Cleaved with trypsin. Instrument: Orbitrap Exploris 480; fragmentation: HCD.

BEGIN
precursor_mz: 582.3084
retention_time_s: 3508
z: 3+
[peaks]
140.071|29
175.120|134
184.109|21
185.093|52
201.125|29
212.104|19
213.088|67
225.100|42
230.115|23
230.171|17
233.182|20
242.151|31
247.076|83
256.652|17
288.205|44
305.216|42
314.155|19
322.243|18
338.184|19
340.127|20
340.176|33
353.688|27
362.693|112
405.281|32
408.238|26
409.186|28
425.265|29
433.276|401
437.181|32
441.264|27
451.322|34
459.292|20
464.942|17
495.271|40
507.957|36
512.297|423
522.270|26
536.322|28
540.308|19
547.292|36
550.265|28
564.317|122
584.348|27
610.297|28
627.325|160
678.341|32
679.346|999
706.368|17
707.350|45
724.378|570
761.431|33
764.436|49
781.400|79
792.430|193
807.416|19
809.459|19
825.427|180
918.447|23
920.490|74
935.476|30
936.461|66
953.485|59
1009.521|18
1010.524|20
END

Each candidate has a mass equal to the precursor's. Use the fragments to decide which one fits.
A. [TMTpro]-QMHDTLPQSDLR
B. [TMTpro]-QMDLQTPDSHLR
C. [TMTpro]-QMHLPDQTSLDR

Option: B; peptide: [TMTpro]-QMDLQTPDSHLR.

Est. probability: 0.99
Peak annotations: 175.12 = y1; 288.21 = y2; 425.27 = y3; 512.30 = y4; 256.65 = y4^2+; 627.33 = y5; 724.38 = y6; 362.69 = y6^2+; 825.43 = y7; 953.49 = y8; 433.28 = b1; 564.32 = b2; 679.35 = b3; 792.43 = b4; 920.49 = b5; 408.24 = y3-17; 495.27 = y4-17; 610.30 = y5-17; 706.37 = y6-18; 707.35 = y6-17; 353.69 = y6-18^2+; 807.42 = y7-18; 935.48 = y8-18; 936.46 = y8-17; 547.29 = b2-17; 405.28 = a1; 536.32 = a2; 764.44 = a4; 185.09 = internal PD-28; 212.10 = internal QT-18; 213.09 = internal PD; 225.10 = internal SH; 230.12 = internal QT; 242.15 = internal LQ; 247.08 = internal MD; 338.18 = internal SHL; 340.13 = internal DSH; 437.18 = internal PDSH; 550.27 = internal PDSHL; 305.22 = tag ion